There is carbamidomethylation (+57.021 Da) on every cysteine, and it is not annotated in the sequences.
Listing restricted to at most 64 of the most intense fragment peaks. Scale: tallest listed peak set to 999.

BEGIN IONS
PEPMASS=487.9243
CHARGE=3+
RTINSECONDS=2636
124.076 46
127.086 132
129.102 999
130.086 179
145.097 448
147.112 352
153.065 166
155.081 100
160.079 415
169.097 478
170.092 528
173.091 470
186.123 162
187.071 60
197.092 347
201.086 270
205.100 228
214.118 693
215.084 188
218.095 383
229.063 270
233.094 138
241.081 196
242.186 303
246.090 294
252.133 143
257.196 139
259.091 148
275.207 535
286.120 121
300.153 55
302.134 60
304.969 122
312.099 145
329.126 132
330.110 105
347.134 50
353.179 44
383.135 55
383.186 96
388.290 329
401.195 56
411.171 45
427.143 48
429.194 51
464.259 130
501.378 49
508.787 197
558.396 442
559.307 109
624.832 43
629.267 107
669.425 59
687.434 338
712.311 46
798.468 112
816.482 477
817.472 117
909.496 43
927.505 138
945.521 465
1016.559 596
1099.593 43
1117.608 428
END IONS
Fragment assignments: 129.102 y1-H2O; 130.086 y1-NH3; 145.097 internal TA-CO; 147.112 y1; 155.081 internal TA-H2O; 173.091 internal TA; 186.123 a2; 187.071 internal EG; 197.092 b2-NH3; 201.086 internal AE; 205.100 internal MT-CO; 214.118 b2; 215.084 internal MT-H2O; 218.095 internal NM-CO; 233.094 internal MT; 241.081 internal EE-H2O; 242.186 internal LK; 246.090 internal NM; 257.196 y2-H2O; 259.091 internal EE; 275.207 y2; 300.153 internal EGL; 302.134 internal TAE; 388.290 y3; 464.259 y8-H2O++; 501.378 y4; 508.787 y9++; 558.396 y5; 559.307 y10++; 624.832 y11++; 669.425 y6-H2O; 687.434 y6; 798.468 y7-H2O; 816.482 y7; 927.505 y8-H2O; 945.521 y8; 1016.559 y9; 1099.593 y10-H2O; 1117.608 y10
Candidate sequences:
1. VNMTAEEEGLLKK [confident, 99%]
Mods: none | Chemical formula: C62H108N16O22S | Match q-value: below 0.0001 | Protein: L-lactate dehydrogenase C chain (Ldhc, P00342) | Protein positions: 306-318 | Organism: Mus musculus | Measured neutral mass: 1460.751 Da | Order not fixed by the main ion series: V1-N2

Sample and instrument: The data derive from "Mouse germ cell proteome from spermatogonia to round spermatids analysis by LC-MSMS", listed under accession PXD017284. Sample species: Mus musculus. The proteins had been digested by trypsin. The peptide ions were fragmented by HCD; the mass spectrometer was Q Exactive HF.